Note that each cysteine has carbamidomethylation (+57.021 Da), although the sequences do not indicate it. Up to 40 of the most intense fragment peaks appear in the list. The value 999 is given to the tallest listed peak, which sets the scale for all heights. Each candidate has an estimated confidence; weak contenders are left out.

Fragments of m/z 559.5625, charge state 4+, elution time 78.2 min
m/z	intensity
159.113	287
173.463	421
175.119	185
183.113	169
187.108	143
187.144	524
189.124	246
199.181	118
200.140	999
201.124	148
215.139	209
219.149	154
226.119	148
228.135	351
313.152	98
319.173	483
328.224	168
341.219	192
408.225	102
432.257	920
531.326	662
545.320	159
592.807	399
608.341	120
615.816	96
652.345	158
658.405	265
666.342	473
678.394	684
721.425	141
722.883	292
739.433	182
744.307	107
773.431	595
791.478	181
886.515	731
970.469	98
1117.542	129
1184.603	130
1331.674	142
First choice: TILLPHHADADFLLFVLSGR
How sure: firm, 99%
Modifications: none
Monoisotopic mass: 2234.2212 Da
Share of listed intensity explained: 49%
Order not fixed by the main ion series: T1-I2, L4-D11, S18-G19
Annotated peaks:
175.119,y1
319.173,y3
432.257,y4
531.326,y5
678.394,y6
791.478,y7
215.139,b2
328.224,b3
1184.603,b11
592.807,b11++
1331.674,b12
666.342,b12++
722.883,b13++
187.144,a2
183.113,internal-LS-H2O
201.124,internal-LS

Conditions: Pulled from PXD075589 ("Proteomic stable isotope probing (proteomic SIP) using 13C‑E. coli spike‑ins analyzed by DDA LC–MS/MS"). Sample details: organism: mouse gut microbiome with Escherichia coli spike-in; material: feces peptides spiked with E. coli peptides; treatment: 13C-labeled E. coli peptide spike-in; dose: 2 atom% 13C. The peptides come from proteins digested with trypsin. Fragmentation was carried out by HCD, with Orbitrap Fusion as the instrument.